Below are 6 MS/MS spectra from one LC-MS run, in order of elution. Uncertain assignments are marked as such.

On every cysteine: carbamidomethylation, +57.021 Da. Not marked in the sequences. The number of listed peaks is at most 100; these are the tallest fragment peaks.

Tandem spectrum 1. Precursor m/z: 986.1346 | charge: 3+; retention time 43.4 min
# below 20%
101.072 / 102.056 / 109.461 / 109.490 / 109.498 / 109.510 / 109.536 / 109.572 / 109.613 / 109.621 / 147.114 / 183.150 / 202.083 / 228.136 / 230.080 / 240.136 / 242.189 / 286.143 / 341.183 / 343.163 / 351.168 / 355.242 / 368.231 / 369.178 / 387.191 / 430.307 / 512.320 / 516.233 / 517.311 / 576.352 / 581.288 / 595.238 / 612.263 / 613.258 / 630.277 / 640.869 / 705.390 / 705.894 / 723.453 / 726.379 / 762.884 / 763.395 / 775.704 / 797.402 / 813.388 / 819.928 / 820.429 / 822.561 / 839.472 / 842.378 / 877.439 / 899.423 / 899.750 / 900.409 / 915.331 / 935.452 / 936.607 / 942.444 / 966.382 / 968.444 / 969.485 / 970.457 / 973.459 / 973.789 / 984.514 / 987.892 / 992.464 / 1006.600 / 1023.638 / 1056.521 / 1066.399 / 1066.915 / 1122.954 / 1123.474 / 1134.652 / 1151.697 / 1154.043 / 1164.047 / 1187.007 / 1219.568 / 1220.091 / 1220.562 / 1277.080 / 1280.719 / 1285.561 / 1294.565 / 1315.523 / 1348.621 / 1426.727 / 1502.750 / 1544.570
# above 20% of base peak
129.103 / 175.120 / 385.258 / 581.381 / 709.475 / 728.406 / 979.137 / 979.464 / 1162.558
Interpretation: EKEENPDKDDDNDEEQSNLKPVPLR at M+3 (almost certain, 99%)
Ions assigned:
y5 581.381
parent-NH3^3 979.464
y3 385.258
y1 175.120
y6 709.475
parent-H2O^3 979.137
y20^2 1162.558
y9 1023.638
b2-H2O 240.136
b5 630.277
y23^3 13C 899.750
y7 822.561
b3 387.191
y8 936.607
y10 1151.697
y18^2 1056.521
b8 970.457
y10^2 576.352
y3-NH3 368.231
y17^2 992.464
y12^2 13C 705.894
b5-NH3 613.258
y20-NH3^2 1154.043
b4 516.233
y14^2 13C 820.429
y12^2 705.390
b5-H2O 612.263
y9-NH3 1006.600
y14^2 819.928
b20^2 1187.007
y11^2 640.869
y21^2 1219.568
PDK internal 341.183
b3-H2O 369.178
a1 102.056
SN internal 202.083
y23^2 1348.621
y6^2 355.242
imm(Q) 101.072
NL internal 228.136
y15^2 877.439
b11 1315.523
b19^2 1122.954
DN internal 230.080
y9^2 512.320
LK internal 242.189
y23^3 899.423

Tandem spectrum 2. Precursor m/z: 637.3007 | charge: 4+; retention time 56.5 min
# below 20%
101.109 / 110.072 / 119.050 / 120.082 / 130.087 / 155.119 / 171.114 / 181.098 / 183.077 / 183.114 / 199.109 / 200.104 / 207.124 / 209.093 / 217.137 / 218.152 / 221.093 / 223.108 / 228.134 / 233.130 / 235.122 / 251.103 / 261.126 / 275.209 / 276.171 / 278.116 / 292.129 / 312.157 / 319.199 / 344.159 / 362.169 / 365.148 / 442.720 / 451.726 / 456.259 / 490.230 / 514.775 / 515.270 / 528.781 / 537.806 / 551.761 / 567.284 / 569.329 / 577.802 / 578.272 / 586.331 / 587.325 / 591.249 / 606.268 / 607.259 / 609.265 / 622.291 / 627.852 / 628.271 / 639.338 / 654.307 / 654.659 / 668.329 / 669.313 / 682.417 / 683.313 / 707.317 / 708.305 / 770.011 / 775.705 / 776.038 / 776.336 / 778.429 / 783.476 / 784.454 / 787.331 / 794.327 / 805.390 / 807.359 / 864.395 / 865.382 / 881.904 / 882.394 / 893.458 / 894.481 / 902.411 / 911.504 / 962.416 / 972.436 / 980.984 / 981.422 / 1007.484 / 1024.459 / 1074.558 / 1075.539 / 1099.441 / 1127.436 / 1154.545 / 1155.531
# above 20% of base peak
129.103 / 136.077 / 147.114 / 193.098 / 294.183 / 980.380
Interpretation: GYGGYSPTHNNDKFNDENFIKK at M+1 (more likely than not, 65%) / another sequence or form (less likely, 35%)
Ions assigned:
imm(Y) 136.077
a2 193.098
y1-H2O 129.103
y1 147.114
imm(F) 120.082
y1-NH3 130.087
b2 221.093
PT-CO internal 171.114
y20^3 13C 776.038
PT internal 199.109
y2 275.209
b3 278.116
imm(H) 110.072
y16^2 980.984
PT-H2O internal 181.098
KF internal 276.171
y20^3 775.705
GGYS internal 365.148
y20-NH3^2 1154.545
imm(K) 101.109
YS internal 251.103
YS-CO internal 223.108
y9^2 577.802
y5^3 217.137

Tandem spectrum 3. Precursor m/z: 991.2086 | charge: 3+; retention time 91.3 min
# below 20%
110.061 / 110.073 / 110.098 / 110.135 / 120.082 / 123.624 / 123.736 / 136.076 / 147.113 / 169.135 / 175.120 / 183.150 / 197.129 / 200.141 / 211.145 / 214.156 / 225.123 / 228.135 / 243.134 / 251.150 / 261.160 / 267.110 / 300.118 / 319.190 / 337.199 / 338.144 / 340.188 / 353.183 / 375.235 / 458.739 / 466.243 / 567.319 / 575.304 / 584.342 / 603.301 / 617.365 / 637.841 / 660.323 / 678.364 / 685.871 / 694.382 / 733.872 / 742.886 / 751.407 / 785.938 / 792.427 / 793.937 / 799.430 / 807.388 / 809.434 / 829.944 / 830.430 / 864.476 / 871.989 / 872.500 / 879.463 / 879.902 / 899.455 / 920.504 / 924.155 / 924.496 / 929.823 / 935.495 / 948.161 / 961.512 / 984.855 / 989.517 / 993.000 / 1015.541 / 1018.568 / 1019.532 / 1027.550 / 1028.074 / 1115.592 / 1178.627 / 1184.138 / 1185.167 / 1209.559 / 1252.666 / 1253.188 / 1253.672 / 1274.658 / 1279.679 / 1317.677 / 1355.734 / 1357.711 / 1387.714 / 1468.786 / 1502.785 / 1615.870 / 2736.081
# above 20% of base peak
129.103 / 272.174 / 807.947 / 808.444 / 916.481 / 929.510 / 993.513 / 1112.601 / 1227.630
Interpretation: KAHEHGFKPLELNIKDPVPSDIEISR at M+2 (almost certain, 98%)
Ions assigned:
y10 1112.601
y8 916.481
y11 1227.630
b16^2 929.510
b14^2 13C 808.444
b14^2 807.947
y5 617.365
b13^2 751.407
imm(H) 110.073
b8 935.495
y12 1355.734
y1 175.120
b7 807.388
b16-H2O^2 920.504
b4 466.243
b18-H2O^2 1018.568
b12^2 694.382
b5 603.301
HE internal 267.110
b3 337.199
b15^2 871.989
b18^2 1027.550
PLE internal 340.188
LN internal 228.135
imm(F) 120.082
parent-NH3^3 984.855
PL internal 211.145
y24^3 13C 924.496
y12^2 678.364
b3-H2O 319.190
PV internal 197.129
b11^2 637.841
y21^2 1184.138
b2 200.141
PV-CO internal 169.135
y8^2 458.739
b11 1274.658
b13-NH3^2 742.886
PL-CO internal 183.150
PLELN internal 567.319
y8-NH3 899.455
b14-NH3^2 799.430
y22^2 1252.666
AHE internal 338.144
y9 1015.541
b12-NH3^2 685.871
LE internal 243.134
b6 660.323
y3 375.235
a5 575.304
y24^3 924.155
y13 1468.786
PSD internal 300.118
LE-H2O internal 225.123

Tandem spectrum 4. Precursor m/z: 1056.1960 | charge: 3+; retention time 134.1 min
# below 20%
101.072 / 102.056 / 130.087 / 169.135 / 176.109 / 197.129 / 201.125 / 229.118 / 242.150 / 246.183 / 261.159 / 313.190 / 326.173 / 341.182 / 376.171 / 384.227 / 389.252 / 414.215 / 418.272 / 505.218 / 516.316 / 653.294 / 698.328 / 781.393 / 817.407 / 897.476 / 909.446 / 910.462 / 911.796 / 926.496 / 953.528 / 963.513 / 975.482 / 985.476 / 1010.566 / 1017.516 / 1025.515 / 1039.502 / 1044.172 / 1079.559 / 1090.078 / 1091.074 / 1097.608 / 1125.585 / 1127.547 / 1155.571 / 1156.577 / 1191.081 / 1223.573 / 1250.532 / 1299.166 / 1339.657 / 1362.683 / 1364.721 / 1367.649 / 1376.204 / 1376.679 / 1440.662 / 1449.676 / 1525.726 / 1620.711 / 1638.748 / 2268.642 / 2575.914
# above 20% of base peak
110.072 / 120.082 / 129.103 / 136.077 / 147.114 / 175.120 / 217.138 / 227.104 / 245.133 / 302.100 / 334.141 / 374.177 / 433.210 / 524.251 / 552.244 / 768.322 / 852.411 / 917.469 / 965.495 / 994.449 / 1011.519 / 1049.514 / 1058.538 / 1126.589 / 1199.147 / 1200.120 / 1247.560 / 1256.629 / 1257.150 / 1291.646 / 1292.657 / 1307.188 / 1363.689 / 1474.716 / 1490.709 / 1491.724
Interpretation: DEGLHTDFACLLFAHLQNRPSPEIVER at M+2 (highly likely, 90%)
Ions assigned:
imm(H) 110.072
imm(F) 120.082
y22^2 1307.188
y1 175.120
b3 302.100
y20^2 1199.147
DFA internal 334.141
parent-H2O^3 1049.514
b5 552.244
b7 768.322
y21^2 1256.629
a5 524.251
imm(Q) 101.072
b6 653.294
y19^2 1125.585
y8 926.496
y4 516.316
y16^2 953.528
y18^2 1090.078
imm(E) 102.056

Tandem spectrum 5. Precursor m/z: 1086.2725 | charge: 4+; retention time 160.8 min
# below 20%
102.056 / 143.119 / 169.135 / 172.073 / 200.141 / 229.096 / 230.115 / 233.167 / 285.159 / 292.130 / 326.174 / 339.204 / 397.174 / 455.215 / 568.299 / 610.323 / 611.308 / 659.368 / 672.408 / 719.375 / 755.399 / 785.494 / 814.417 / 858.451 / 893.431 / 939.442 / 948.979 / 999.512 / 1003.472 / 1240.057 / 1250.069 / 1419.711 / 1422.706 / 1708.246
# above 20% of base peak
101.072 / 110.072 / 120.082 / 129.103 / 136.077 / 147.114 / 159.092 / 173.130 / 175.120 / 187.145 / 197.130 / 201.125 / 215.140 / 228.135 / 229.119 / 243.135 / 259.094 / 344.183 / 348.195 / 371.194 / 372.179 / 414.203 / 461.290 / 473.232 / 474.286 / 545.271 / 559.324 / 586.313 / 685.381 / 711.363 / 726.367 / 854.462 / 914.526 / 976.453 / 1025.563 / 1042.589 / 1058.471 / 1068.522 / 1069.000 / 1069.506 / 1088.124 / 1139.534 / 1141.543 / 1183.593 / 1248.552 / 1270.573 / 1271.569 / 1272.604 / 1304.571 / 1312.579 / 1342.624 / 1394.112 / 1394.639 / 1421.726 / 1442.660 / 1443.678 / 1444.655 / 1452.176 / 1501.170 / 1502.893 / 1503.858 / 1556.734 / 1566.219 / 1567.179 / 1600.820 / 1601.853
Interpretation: TLEELVELGNLETIYQTEEWGEVEDTHDVDKHDWLR at M+1 (more likely than not, 80%) / TLEELVELGN[Deamidated]LETIYQTEEWGEVEDTHDVDKHDWLR (less likely, 10%)
Ions assigned (first sequence):
a2 187.145
b2 215.140
y17^2 13C 1069.506
imm(Y) 136.077
y20^2 1248.552
y3 474.286
y22^2 1394.112
y1 175.120
b5 586.313
LEE internal 372.179
b3 344.183
y6 854.462
b4 473.232
y5 726.367
y17^2 1069.000
imm(Q) 101.072
y25-H2O^2 1556.734
y11^2 711.363
y11 1421.726
b6 685.381
y9 1183.593
y21^2 1312.579
imm(W) 159.092
b2-H2O 197.130
imm(H) 110.072
ELGN internal 414.203
y24^2 1501.170
b4-H2O 455.215
b3-H2O 326.174
b7 814.417
b5-H2O 568.299
imm(E) 102.056
y20-NH3^2 1240.057
LGN internal 285.159

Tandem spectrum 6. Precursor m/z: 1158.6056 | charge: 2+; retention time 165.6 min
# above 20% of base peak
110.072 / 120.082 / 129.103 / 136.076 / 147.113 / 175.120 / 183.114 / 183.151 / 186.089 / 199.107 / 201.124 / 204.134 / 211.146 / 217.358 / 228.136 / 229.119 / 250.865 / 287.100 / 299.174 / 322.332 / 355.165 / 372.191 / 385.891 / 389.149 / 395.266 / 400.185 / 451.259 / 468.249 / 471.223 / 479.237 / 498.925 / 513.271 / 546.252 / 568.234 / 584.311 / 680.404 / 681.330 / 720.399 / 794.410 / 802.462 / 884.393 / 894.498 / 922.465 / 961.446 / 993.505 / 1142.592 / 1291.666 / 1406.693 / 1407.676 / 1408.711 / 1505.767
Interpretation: LDGNIANIVN[Deamidated]GAGLAMATMDIIK (highly likely, 90%)
Ions assigned:
y15 1505.767
y14 1406.693
b4 400.185
y1 147.113
y13 1291.666
GAG internal 186.089
y1-H2O 129.103
y9 993.505
b7-NH3 681.330
a2 201.124
y6 720.399
b2 229.119
y8 922.465
b8-NH3 794.410
a4 372.191
b6 584.311
NIA internal 299.174
DGN internal 287.100
b5 513.271

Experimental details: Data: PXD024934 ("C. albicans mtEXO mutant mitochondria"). Sample species: Candida albicans. Conditions of this sample: material: isolated mitochondria; extract: FASP trypsin digest. Proteolysis was carried out with trypsin. Run on LTQ Orbitrap Elite, fragmented with HCD.